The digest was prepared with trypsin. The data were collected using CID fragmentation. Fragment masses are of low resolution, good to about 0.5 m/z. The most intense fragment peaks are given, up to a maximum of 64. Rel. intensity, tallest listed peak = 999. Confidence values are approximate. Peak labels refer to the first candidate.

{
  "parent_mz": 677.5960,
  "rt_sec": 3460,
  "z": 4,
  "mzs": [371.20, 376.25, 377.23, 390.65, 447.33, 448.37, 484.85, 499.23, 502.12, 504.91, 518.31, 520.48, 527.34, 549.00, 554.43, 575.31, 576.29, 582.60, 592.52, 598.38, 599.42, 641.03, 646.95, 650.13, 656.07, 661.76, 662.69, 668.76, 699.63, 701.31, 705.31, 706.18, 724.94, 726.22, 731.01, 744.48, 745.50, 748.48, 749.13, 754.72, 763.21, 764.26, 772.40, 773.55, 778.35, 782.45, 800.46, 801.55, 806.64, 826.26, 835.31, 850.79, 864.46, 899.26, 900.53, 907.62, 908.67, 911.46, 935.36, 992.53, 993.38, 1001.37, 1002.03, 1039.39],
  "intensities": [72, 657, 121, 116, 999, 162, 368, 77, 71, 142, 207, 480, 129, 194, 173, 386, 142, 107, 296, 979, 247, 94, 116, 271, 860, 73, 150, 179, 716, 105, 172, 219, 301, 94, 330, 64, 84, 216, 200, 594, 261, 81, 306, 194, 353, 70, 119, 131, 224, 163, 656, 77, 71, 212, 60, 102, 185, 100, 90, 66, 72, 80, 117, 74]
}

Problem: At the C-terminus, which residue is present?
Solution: Lysine, symbol K.

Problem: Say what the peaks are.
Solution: 376.25 (y1), 447.33 (y2), 518.31 (y3), 575.31 (y4), 656.07 (y11++), 705.31 (y12++), 806.64 (y14++), 835.31 (y15++), 527.34 (b3), 598.38 (b4), 782.45 (b6), 911.46 (b7), 1039.39 (b9), 650.13 (b12++), 699.63 (b13++), 1001.37 (b19++), 907.62 (b17-H2O++), 992.53 (b19-H2O++), 499.23 (a3), 377.23 (y1 M+1), 448.37 (y2 M+1), 576.29 (y4 M+1), 599.42 (b4 M+1)

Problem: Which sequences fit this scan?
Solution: {"(+229.16)-SPLAPSEGAGSDVFDGDLGMGAAK(+229.16)": "near certain, 99%"}

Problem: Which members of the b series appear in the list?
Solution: b3, b4, b6, b7, b9, b12, b13 and b19.